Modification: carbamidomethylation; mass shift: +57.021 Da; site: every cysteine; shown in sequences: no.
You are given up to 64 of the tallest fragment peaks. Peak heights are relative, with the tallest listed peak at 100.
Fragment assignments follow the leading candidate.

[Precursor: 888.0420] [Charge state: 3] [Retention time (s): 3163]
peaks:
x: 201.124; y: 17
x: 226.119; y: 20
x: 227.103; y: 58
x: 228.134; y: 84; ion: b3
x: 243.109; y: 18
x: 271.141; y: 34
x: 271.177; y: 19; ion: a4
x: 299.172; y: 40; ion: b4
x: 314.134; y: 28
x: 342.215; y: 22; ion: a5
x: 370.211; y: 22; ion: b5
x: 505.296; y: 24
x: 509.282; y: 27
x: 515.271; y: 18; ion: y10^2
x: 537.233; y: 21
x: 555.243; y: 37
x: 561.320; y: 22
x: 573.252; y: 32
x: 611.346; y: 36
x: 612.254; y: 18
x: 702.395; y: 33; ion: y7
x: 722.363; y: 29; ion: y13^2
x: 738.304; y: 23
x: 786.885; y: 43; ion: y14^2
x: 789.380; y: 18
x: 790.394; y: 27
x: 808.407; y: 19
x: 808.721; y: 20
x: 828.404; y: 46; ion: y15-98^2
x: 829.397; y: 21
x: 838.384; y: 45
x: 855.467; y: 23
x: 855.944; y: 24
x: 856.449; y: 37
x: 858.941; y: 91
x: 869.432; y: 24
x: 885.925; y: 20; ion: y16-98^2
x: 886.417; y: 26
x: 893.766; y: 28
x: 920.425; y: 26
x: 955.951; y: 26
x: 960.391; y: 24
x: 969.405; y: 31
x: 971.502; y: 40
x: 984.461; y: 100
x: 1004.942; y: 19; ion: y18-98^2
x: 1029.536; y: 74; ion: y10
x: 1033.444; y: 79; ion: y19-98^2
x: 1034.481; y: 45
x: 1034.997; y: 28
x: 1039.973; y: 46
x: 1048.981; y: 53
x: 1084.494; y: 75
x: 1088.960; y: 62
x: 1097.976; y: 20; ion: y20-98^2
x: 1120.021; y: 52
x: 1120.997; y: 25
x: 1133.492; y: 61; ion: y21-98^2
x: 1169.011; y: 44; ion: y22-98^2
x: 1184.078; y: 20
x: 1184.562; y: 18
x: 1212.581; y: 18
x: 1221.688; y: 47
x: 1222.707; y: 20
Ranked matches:
1. GAVAAEGAS(ph)DT(ph)EREEPTESQGLAAR, probability 0.99
Modified residues: phosphorylation on S9 and phosphorylation on T11
Chemical formula: C100H166N32O49P2
Precursor mass error: +3.2 ppm
Bonds covered: 7 of 24
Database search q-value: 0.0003
From protein: PHD and RING finger domain-containing protein 1 (PHRF1, Q9P1Y6)
Residues: 907-931
Taxon: Homo sapiens
Neutral mass: 2661.104 Da
Order not fixed by the main ion series: G1-V3, E6-T11, R13-E15, P16-E18, S19-R25

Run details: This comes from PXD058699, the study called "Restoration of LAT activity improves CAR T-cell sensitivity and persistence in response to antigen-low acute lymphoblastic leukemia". Sample: Homo sapiens. Proteolysis was carried out with trypsin. The fragmentation method was HCD, and the measurements were made on Q Exactive HF-X.